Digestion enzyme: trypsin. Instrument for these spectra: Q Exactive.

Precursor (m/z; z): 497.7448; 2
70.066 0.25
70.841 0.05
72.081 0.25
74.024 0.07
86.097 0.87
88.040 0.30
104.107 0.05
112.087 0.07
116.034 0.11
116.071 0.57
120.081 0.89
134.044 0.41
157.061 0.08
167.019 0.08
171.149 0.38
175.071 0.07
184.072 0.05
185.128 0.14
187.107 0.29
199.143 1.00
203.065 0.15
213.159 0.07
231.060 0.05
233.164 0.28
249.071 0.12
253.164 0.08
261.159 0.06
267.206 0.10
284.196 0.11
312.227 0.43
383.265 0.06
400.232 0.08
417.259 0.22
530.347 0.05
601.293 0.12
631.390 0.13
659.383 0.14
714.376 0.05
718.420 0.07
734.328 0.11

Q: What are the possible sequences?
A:
* FIRIESDD (prob. 99%)

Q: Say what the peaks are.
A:
86.097 → imm. L/I
88.040 → imm. D
112.087 → imm. R-NH3
116.034 → y1-H2O
120.081 → imm. F
134.044 → y1
175.071 → int. SD-CO
203.065 → int. SD
231.060 → y2-H2O
233.164 → a2
249.071 → y2
261.159 → b2
400.232 → b3-NH3
417.259 → b3
530.347 → b4
631.390 → a5
659.383 → b5
734.328 → y6

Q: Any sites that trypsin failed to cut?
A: The enzyme failed to cut after R3, giving a count of 1.

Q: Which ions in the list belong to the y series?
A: y1, y2 and y6.